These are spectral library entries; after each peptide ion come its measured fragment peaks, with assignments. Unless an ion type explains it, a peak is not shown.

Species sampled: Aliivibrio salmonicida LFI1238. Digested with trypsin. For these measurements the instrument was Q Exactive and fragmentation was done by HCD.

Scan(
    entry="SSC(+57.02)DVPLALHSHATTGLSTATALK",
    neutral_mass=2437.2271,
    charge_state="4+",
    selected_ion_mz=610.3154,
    ms2=[
    (175.071,47,"b2"),
    (260.197,37,"y2"),
    (282.181,31,"PLA internal"),
    (310.212,14,"VPL internal"),
    (317.091,27,"b3-18"),
    (331.234,27,"y3"),
    (363.096,30,"SC(+57.02)D internal"),
    (375.133,57,"C(+57.02)DV internal"),
    (432.118,10,"b4-18"),
    (432.281,39,"y4"),
    (450.129,35,"b4"),
    (503.319,40,"y5"),
    (531.188,11,"b5-18"),
    (549.198,14,"b5"),
    (604.368,42,"y6"),
    (630.686,16,"y19^3"),
    (691.398,100,"y7"),
    (804.482,14,"y8"),
    (840.457,23,"y17^2"),
    (861.505,31,"y9"),
    (896.995,13,"y18^2"),
    (945.526,45,"y19^2"),
    (962.551,19,"y10"),
    (1063.601,16,"y11"),
    (1134.635,15,"y12")
]
)
Posterior probability: 0.99

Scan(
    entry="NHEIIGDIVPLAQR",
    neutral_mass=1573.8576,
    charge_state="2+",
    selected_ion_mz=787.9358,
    ms2=[
    (110.071,22,"imm. H"),
    (143.118,3,"IG-28 internal"),
    (171.113,3,"IG internal"),
    (175.119,14,"y1"),
    (183.149,5,"PL-28 internal"),
    (197.129,4,"VP internal"),
    (200.103,2,"AQ internal"),
    (201.123,18,"DI-28 internal"),
    (211.144,4,"PL internal"),
    (224.114,8,"a2"),
    (229.118,4,"DI internal"),
    (235.082,46,"b2-17"),
    (243.134,3,"EI internal"),
    (249.098,8,"HE-18 internal"),
    (252.109,100,"b2"),
    (267.109,7,"HE internal"),
    (282.181,6,"PLA internal"),
    (286.139,4,"IGD internal"),
    (303.177,4,"y2"),
    (362.182,6,"HEI-18 internal"),
    (363.140,11,"b3-18"),
    (364.125,26,"b3-17"),
    (374.214,3,"y3"),
    (380.191,5,"HEI internal"),
    (381.151,85,"b3"),
    (385.208,2,"GDIV internal"),
    (466.241,4,"a4"),
    (477.209,14,"b4-17"),
    (494.235,37,"b4"),
    (567.324,8,"y5-17"),
    (584.351,30,"y5"),
    (590.292,2,"b5-17"),
    (607.320,11,"b5"),
    (683.419,10,"y6"),
    (730.915,3,"y13^2"),
    (762.342,2,"b7-17"),
    (779.365,5,"b7"),
    (796.503,21,"y7"),
    (892.451,3,"b8"),
    (911.532,8,"y8"),
    (968.551,53,"y9"),
    (1081.635,45,"y10"),
    (1194.720,25,"y11"),
    (1323.769,23,"y12")
]
)
Posterior probability: 0.99

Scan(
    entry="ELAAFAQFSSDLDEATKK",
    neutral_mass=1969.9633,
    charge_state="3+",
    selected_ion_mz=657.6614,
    ms2=[
    (143.081,6,"AA internal"),
    (147.113,15,"y1"),
    (157.133,5,"LA-28 internal"),
    (183.076,14,"EA-18 internal"),
    (185.128,6,"LA internal"),
    (191.118,34,"AF-28 internal"),
    (200.103,39,"AQ internal"),
    (201.087,3,"EA internal"),
    (201.123,5,"DL-28 internal"),
    (207.113,5,"FS-28 internal"),
    (215.139,100,"a2"),
    (219.113,32,"AF internal"),
    (225.123,15,"b2-18"),
    (229.118,4,"DL internal"),
    (230.150,8,"TK internal"),
    (235.108,5,"FS internal"),
    (243.134,26,"b2"),
    (245.076,3,"DE internal"),
    (248.139,7,"QF-28 internal"),
    (272.088,3,"SSD-18 internal"),
    (275.208,11,"y2"),
    (276.134,5,"QF internal"),
    (290.098,3,"SSD internal"),
    (290.150,25,"AAF internal"),
    (296.160,76,"b3-18"),
    (314.171,10,"b3"),
    (316.114,4,"DEA internal"),
    (347.171,27,"FAQ internal"),
    (357.212,3,"a4"),
    (361.186,13,"AAFA internal"),
    (367.197,32,"b4-18"),
    (376.255,11,"y3"),
    (385.208,3,"b4"),
    (418.208,4,"AFAQ internal"),
    (447.292,14,"y4"),
    (503.756,4,"y9^2"),
    (514.266,5,"b5-18"),
    (547.272,7,"y10^2"),
    (558.324,4,"y5-18"),
    (576.335,19,"y5"),
    (620.806,12,"y11^2"),
    (621.308,12,"y11^2 iso1"),
    (675.830,15,"y12-18^2"),
    (676.325,26,"y12-17^2"),
    (684.834,6,"y12^2"),
    (691.362,16,"y6"),
    (720.353,15,"y13^2"),
    (720.855,19,"y13^2 iso1"),
    (793.888,10,"y14^2"),
    (794.389,11,"y14^2 iso1"),
    (804.445,20,"y7"),
    (829.405,5,"y15^2"),
    (829.908,6,"y15^2 iso1"),
    (864.925,4,"y16^2"),
    (865.429,7,"y16^2 iso1"),
    (919.473,14,"y8"),
    (1006.505,28,"y9"),
    (1075.525,5,"y10-18"),
    (1093.536,55,"y10"),
    (1222.597,5,"y11-18"),
    (1240.605,50,"y11"),
    (1351.641,9,"y12-17"),
    (1368.669,6,"y12"),
    (1439.700,4,"y13"),
    (1440.705,5,"y13 iso1")
]
)
Posterior probability: 0.99

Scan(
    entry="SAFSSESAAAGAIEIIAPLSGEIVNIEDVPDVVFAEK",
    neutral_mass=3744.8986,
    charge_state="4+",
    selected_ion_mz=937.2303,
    ms2=[
    (258.144,6,"y2-18"),
    (274.103,8,"SGE internal"),
    (276.155,7,"y2"),
    (280.165,4,"PLS-18 internal"),
    (282.181,4,"IAP internal"),
    (298.176,13,"PLS internal"),
    (300.155,6,"GEI internal"),
    (306.145,11,"b3"),
    (312.155,22,"DVP internal"),
    (314.171,4,"AIE internal"),
    (347.192,15,"y3"),
    (348.155,4,"FAE internal"),
    (355.197,4,"PLSG internal"),
    (356.216,6,"IEI internal"),
    (358.159,5,"IED internal"),
    (371.192,7,"GAIE internal"),
    (387.188,10,"LSGE internal"),
    (393.177,6,"b4"),
    (411.224,13,"VPDV internal"),
    (452.742,14,"y8^2"),
    (456.245,7,"EIVN internal"),
    (472.205,6,"NIED internal"),
    (484.241,32,"PLSGE internal"),
    (494.261,39,"y4"),
    (558.292,6,"PDVVF internal"),
    (591.240,8,"b6-18"),
    (593.330,15,"y5"),
    (597.324,25,"PLSGEI internal"),
    (609.250,4,"b6"),
    (629.328,6,"PDVVFA internal"),
    (692.397,13,"y6"),
    (749.308,4,"b8-18"),
    (767.321,4,"b8"),
    (807.423,6,"y7"),
    (820.348,8,"b9-18"),
    (838.358,9,"b9"),
    (891.383,7,"b10-18"),
    (904.477,100,"y8"),
    (909.394,10,"b10"),
    (948.403,5,"b11-18"),
    (966.414,8,"b11"),
    (1003.547,16,"y9"),
    (1019.441,12,"b12-18"),
    (1037.453,23,"b12"),
    (1085.569,8,"y20^2"),
    (1118.572,26,"y10"),
    (1150.539,10,"b13"),
    (1229.603,6,"y11-18"),
    (1247.615,46,"y11"),
    (1261.568,8,"b14-18"),
    (1279.580,17,"b14"),
    (1360.702,12,"y12"),
    (1392.663,7,"b15"),
    (1474.742,22,"y13"),
    (1573.810,9,"y14"),
    (1686.901,4,"y15")
]
)
Posterior probability: 0.99

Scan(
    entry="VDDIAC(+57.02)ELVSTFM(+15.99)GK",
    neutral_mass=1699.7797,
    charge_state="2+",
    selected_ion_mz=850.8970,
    ms2=[
    (120.081,42,"imm. F"),
    (129.102,16,"y1-18"),
    (130.086,7,"y1-17"),
    (133.043,4,"imm. C(cam)"),
    (147.113,11,"y1"),
    (186.124,6,"y2-18"),
    (187.108,10,"a2"),
    (204.134,13,"y2"),
    (215.103,20,"b2"),
    (287.172,10,"y3-64"),
    (300.155,7,"DIA internal"),
    (330.130,100,"b3"),
    (344.145,18,"DDI internal"),
    (351.170,16,"y3"),
    (361.118,9,"AC(+57.02)E internal"),
    (403.164,14,"C(+57.02)EL internal"),
    (415.183,15,"DDIA internal"),
    (415.219,17,"a4"),
    (434.239,9,"y4-64"),
    (443.214,6,"b4"),
    (474.200,7,"IAC(+57.02)E internal"),
    (498.239,13,"y4"),
    (514.251,6,"b5"),
    (535.289,6,"y5-64"),
    (599.287,14,"y5"),
    (622.320,27,"y6-64"),
    (686.318,45,"y6"),
    (721.388,12,"y7-64"),
    (785.386,20,"y7"),
    (834.472,11,"y8-64"),
    (898.471,11,"y8"),
    (916.411,4,"b8"),
    (963.520,7,"y9-64"),
    (1123.547,13,"y10-64"),
    (1187.545,14,"y10"),
    (1194.585,14,"y11-64"),
    (1258.580,15,"y11")
]
)
Posterior probability: 0.99